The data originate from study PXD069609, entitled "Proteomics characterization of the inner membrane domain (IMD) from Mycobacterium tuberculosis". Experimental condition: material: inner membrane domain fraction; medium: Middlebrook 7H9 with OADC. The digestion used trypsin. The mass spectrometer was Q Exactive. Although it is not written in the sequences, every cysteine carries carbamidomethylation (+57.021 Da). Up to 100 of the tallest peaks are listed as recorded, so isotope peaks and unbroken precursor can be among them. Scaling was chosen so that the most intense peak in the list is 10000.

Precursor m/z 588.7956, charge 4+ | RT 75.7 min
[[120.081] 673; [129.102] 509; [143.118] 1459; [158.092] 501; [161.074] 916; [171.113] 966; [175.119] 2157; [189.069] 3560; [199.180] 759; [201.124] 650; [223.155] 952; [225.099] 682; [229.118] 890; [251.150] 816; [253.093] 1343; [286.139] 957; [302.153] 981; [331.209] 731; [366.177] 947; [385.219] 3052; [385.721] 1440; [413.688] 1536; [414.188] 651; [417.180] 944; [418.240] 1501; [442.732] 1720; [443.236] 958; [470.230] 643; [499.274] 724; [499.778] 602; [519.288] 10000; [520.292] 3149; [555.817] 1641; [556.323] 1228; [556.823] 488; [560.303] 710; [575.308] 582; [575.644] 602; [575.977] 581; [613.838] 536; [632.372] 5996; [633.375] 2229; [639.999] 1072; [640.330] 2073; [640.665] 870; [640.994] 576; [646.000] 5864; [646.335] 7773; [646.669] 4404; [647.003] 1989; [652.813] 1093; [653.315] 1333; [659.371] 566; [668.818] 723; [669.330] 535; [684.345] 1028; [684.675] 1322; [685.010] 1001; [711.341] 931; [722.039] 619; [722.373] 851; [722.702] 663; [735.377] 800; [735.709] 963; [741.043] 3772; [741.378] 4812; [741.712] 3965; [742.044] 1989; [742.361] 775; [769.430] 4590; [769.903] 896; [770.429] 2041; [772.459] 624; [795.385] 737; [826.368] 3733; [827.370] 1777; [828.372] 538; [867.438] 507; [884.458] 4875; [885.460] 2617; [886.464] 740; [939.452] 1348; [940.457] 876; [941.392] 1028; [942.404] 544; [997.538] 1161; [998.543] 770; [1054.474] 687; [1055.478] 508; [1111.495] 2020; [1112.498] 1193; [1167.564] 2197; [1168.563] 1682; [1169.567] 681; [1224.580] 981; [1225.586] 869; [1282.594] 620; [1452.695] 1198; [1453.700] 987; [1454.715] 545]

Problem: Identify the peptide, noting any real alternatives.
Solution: MGLDPDRGGVEDLIDHITSGVR (prob. 0.99)

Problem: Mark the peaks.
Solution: 143.118: int GL-CO; 158.092: y1-NH3; 161.074: a2; 171.113: int GL; 175.119: y1; 189.069: b2; 201.124: int LD-CO; 223.155: int HI-CO; 225.099: int DH-CO; 229.118: int LD; 251.150: int HI; 253.093: int DH; 286.139: int GLD; 302.153: b3; 331.209: y3; 366.177: int IDH; 385.219: y7²⁺; 385.721: y7²⁺ isotope; 417.180: b4; 418.240: y4; 442.732: y8²⁺; 443.236: y8²⁺ isotope; 499.274: y9²⁺; 499.778: y9²⁺ isotope; 519.288: y5; 520.292: y5 isotope; 555.817: y10²⁺; 556.323: y10²⁺ isotope; 556.823: y10²⁺ 2nd isotope; 575.308: y16³⁺; 575.644: y16³⁺ isotope; 575.977: y16³⁺ 2nd isotope; 632.372: y6; 633.375: y6 isotope; 646.000: y18³⁺; 646.335: y18³⁺ isotope; 646.669: y18³⁺ 2nd isotope; 647.003: y18³⁺ 3rd isotope; 684.345: y19³⁺; 684.675: y19³⁺ isotope; 685.010: y19³⁺ 2nd isotope; 722.039: y20³⁺; 722.373: y20³⁺ isotope; 722.702: y20³⁺ 2nd isotope; 741.043: y21³⁺; 741.378: y21³⁺ isotope; 741.712: y21³⁺ 2nd isotope; 742.044: y21³⁺ 3rd isotope; 769.430: y7; 770.429: y7 isotope; 867.438: y8-NH3; 884.458: y8; 885.460: y8 isotope; 886.464: y8 2nd isotope; 997.538: y9; 998.543: y9 isotope

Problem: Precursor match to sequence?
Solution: The m/z should be 588.7958 in theory, so the error is -0.3 ppm.